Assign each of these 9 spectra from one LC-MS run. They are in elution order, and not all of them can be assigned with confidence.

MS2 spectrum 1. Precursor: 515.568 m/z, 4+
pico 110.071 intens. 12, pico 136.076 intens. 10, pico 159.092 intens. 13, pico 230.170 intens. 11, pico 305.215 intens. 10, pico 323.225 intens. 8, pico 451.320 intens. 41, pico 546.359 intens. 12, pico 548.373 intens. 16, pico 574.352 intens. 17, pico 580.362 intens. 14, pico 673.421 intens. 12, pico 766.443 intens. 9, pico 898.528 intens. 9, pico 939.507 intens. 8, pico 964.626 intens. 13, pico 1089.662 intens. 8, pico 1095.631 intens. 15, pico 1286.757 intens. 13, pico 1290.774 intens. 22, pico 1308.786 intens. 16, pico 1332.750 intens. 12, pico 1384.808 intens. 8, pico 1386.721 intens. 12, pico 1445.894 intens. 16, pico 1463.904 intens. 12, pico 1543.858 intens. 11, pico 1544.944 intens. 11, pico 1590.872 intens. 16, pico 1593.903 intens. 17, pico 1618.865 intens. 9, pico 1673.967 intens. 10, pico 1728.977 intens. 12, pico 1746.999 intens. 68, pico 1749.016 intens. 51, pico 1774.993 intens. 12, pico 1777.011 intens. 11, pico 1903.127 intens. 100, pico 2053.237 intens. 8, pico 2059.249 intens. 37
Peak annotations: 451.320 is y1, 548.373 is y2, 964.626 is y5, 1095.631 is b4, 2059.249 is p, 305.215 is cleaved tag
Candidates:
1. [TMTpro]-ENK[TMTpro]DFIRPK[TMTpro] (prob. 0.90)

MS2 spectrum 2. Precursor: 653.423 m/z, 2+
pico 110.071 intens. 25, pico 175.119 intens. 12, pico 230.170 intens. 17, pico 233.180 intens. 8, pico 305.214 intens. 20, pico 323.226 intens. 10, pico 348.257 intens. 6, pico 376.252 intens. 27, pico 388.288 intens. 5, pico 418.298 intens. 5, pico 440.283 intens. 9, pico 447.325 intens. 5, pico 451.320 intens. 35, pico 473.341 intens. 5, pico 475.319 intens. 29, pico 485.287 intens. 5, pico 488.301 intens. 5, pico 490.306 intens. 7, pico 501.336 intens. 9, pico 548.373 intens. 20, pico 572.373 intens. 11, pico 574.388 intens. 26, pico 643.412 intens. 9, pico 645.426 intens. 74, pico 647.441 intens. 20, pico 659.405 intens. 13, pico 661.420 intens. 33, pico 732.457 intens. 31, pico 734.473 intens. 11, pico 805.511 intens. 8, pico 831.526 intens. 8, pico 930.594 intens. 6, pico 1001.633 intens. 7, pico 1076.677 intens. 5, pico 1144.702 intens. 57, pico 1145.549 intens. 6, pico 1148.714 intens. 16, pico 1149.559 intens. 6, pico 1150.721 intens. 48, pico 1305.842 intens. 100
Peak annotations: 451.320 is y1, 548.373 is y2, 645.426 is y3, 732.457 is y4, 831.526 is y5, 930.594 is y6, 376.252 is b1, 475.319 is b2, 574.388 is b3, 661.420 is b4, 643.412 is b4-H2O, 348.257 is a1, 447.325 is a2, 1305.842 is p, 305.214 is cleaved tag
Candidates:
1. [TMTpro]-AVVSPPK[TMTpro] (prob. 0.99)

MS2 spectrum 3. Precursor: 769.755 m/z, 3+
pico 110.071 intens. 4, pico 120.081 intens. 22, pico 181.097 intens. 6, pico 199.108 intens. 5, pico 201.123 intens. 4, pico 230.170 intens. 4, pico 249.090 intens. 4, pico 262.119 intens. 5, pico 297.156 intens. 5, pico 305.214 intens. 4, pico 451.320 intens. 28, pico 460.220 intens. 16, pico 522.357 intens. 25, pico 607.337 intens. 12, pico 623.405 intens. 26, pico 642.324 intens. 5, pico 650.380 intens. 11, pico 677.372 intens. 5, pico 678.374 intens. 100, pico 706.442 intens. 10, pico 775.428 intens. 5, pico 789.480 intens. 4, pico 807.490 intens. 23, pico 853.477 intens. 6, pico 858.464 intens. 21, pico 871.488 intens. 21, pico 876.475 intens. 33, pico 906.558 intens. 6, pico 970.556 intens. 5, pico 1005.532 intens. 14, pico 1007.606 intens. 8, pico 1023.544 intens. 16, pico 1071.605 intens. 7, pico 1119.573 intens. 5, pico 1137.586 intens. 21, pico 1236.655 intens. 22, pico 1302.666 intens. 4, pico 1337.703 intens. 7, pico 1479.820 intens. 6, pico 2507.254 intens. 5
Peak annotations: 451.320 is y1, 522.357 is y2, 623.405 is y3, 871.488 is y5, 970.556 is y6, 1071.605 is y7, 607.337 is b4, 678.374 is b5, 775.428 is b6, 876.475 is b7, 1023.544 is b8, 1137.586 is b9, 1236.655 is b10, 1337.703 is b11, 706.442 is y4-CH4SO, 807.490 is y5-CH4SO, 853.477 is y5-H2O, 906.558 is y6-CH4SO, 1007.606 is y7-CH4SO, 858.464 is b7-H2O, 1005.532 is b8-H2O, 1119.573 is b9-H2O, 650.380 is a5, 181.097 is internal-PT-H2O, 199.108 is internal-PT, 201.123 is internal-VT, 249.090 is internal-TM[Oxidation], 262.119 is internal-FN, 460.220 is internal-PTFN, 120.081 is immonium F, 305.214 is cleaved tag
Candidates:
1. [TMTpro]-STGGAPTFNVTVTM[Oxidation]TAK[TMTpro] (prob. 0.99)

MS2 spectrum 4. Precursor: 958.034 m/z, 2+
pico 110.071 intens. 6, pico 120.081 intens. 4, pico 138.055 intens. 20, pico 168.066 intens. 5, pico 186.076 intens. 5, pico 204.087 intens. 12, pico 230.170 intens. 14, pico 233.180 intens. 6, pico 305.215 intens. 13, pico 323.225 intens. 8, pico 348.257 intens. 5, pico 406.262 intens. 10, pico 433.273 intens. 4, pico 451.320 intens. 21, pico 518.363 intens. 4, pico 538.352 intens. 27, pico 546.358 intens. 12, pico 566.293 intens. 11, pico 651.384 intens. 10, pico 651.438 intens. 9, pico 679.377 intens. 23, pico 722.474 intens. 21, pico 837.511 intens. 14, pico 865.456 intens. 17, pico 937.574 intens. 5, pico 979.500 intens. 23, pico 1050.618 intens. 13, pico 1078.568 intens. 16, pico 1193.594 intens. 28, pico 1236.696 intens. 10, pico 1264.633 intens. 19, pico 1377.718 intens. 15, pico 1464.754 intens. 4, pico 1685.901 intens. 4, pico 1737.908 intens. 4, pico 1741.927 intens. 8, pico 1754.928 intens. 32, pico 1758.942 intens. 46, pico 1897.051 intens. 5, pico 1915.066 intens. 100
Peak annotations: 451.320 is y1, 538.352 is y2, 651.438 is y3, 722.474 is y4, 1050.618 is y7, 1236.696 is y8, 406.262 is b1, 566.293 is b2, 679.377 is b3, 865.456 is b4, 979.500 is b5, 1078.568 is b6, 1193.594 is b7, 1264.633 is b8, 1377.718 is b9, 1464.754 is b10, 651.384 is a3, 1915.066 is p, 305.215 is cleaved tag
Candidates:
1. [TMTpro]-TC[Carbamidomethyl]LWNVDAISK[TMTpro] (prob. 0.99)

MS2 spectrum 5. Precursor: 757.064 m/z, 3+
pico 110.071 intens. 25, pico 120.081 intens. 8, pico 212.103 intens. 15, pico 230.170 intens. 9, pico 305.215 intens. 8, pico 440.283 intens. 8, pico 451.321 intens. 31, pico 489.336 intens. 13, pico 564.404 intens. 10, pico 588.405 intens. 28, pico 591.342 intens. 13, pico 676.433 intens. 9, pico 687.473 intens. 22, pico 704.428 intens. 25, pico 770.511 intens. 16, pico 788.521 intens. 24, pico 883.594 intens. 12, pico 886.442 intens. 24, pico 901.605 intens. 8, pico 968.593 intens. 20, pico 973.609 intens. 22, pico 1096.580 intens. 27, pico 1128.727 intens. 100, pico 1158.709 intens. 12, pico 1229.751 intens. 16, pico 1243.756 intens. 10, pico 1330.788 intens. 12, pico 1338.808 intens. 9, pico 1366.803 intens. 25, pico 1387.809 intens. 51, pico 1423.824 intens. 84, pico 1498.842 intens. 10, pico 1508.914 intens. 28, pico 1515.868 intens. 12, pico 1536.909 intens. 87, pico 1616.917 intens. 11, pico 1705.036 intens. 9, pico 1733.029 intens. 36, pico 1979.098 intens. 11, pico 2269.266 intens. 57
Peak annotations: 886.442 is y7, 1096.580 is y9, 591.342 is b3, 704.428 is b4, 676.433 is a4, 305.215 is cleaved tag
Candidates:
1. [TMTpro]-TQGLPNEEPLPEGWEIR (prob. 0.90)

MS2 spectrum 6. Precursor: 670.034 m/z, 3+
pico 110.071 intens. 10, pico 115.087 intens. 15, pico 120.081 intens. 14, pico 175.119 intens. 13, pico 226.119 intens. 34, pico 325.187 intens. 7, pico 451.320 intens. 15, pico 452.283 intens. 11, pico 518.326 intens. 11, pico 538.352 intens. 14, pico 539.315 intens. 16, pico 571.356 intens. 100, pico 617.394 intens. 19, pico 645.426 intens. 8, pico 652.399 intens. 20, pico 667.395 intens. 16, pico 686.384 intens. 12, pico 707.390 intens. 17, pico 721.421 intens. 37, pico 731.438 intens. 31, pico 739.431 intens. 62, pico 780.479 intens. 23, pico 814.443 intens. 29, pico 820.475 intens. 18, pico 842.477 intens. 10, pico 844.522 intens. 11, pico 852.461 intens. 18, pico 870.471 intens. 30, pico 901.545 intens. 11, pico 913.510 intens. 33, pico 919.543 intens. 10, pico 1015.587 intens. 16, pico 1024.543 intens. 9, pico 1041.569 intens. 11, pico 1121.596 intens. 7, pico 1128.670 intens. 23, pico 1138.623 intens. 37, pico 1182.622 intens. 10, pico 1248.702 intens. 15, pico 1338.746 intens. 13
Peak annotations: 175.119 is y1, 571.356 is y5, 686.384 is y6, 814.443 is y7, 913.510 is y8, 1041.569 is y9, 1138.623 is y10, 452.283 is b1, 539.315 is b2, 652.399 is b3, 739.431 is b4, 870.471 is b5, 1024.543 is y9-NH3, 1121.596 is y10-NH3, 721.421 is b4-H2O, 852.461 is b5-H2O, 842.477 is a5, 226.119 is internal-PQ, 325.187 is internal-PQV, 120.081 is immonium F
Candidates:
1. [TMTpro]-FSLSMPQVQDPSLVR (prob. 0.99)

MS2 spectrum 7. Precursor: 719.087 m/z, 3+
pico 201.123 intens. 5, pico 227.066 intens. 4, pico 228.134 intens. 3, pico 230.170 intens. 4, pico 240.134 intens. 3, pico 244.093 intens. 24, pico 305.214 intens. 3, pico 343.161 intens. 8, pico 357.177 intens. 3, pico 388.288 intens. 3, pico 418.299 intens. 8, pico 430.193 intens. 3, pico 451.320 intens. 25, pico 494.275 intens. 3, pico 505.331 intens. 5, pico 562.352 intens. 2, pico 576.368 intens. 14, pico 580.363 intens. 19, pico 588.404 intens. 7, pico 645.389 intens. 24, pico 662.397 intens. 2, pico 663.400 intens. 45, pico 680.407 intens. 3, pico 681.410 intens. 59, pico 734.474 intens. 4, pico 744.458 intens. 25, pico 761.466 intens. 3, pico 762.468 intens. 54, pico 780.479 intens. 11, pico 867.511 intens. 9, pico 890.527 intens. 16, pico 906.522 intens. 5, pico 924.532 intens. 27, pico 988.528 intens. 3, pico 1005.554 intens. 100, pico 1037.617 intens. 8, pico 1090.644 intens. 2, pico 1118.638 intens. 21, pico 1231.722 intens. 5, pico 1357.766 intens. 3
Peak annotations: 451.320 is y1, 580.363 is y2, 681.410 is y3, 780.479 is y4, 867.511 is y5, 924.532 is y6, 1037.617 is y7, 418.299 is b1, 505.331 is b2, 576.368 is b3, 663.400 is b4, 762.468 is b5, 890.527 is b6, 1005.554 is b7, 1118.638 is b8, 1231.722 is b9, 562.352 is y2-H2O, 906.522 is y6-H2O, 645.389 is b4-H2O, 744.458 is b5-H2O, 988.528 is b7-NH3, 1357.766 is b11-H2O, 734.474 is a5, 1090.644 is a8, 201.123 is internal-VT, 228.134 is internal-VQ, 244.093 is internal-QD, 343.161 is internal-VQD, 357.177 is internal-QDI, 430.193 is internal-SVQD, 305.214 is cleaved tag
Candidates:
1. [TMTpro]-LSASVQDILGSVTEK[TMTpro] (prob. 0.99)

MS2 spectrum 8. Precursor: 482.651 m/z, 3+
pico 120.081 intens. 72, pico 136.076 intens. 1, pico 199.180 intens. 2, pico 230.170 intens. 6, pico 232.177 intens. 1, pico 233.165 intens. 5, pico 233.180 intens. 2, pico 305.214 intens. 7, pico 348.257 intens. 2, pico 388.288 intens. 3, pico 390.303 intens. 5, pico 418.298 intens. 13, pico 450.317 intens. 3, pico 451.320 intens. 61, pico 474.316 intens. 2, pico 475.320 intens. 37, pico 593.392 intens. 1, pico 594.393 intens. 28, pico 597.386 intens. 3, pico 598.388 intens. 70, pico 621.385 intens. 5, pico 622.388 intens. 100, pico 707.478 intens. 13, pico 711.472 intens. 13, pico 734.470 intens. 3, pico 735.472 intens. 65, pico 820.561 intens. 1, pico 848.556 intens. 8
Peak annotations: 451.320 is y1, 598.388 is y2, 711.472 is y3, 418.298 is b1, 475.320 is b2, 622.388 is b3, 735.472 is b4, 848.556 is b5, 390.303 is a1, 594.393 is a3, 707.478 is a4, 820.561 is a5, 120.081 is immonium F, 305.214 is cleaved tag
Candidates:
1. [TMTpro]-IGFLLFK[TMTpro] (prob. 0.50)
2. [TMTpro]-IGFILFK[TMTpro] (prob. 0.50)
The I/L forms fit the peaks equally well.

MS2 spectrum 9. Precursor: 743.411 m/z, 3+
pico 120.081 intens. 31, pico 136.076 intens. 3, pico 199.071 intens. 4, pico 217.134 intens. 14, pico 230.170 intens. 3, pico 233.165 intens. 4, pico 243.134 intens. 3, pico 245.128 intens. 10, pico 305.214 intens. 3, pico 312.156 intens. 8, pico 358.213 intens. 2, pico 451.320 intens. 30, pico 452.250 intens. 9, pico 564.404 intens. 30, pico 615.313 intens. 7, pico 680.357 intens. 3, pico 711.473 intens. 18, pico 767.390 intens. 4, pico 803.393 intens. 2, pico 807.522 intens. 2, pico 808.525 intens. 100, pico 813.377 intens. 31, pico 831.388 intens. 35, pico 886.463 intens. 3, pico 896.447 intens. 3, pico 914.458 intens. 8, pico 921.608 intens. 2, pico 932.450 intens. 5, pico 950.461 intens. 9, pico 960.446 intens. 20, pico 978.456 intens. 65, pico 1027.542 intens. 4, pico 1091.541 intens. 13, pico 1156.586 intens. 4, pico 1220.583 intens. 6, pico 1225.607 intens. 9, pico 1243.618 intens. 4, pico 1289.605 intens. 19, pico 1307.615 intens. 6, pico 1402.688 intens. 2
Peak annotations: 451.320 is y1, 564.404 is y2, 711.473 is y3, 808.525 is y4, 921.608 is y5, 452.250 is b1, 615.313 is b2, 831.388 is b4, 978.456 is b5, 1091.541 is b6, 1220.583 is b7, 1307.615 is b8, 680.357 is b3-CH4SO, 767.390 is b4-CH4SO, 813.377 is b4-H2O, 914.458 is b5-CH4SO, 960.446 is b5-H2O, 1027.542 is b6-CH4SO, 1156.586 is b7-CH4SO, 1243.618 is b8-CH4SO, 1289.605 is b8-H2O, 1402.688 is b9-H2O, 803.393 is a4, 950.461 is a5, 217.134 is internal-PF-CO, 243.134 is internal-IE, 245.128 is internal-PF, 358.213 is internal-LPF, 120.081 is immonium F, 136.076 is immonium Y, 305.214 is cleaved tag
Candidates:
1. [TMTpro]-M[Oxidation]YESFIESLPFLK[TMTpro] (prob. 0.99)

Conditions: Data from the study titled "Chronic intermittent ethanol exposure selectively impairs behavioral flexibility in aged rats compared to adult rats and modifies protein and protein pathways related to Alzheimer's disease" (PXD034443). Material from Rattus norvegicus was analysed. Experimental condition: material: hippocampus; time: young adult (8 weeks old at start); tmt mix: ethanol gavage and water gavage rats; fraction: 12. Proteolytic enzyme: trypsin. Data acquired on Q Exactive HF.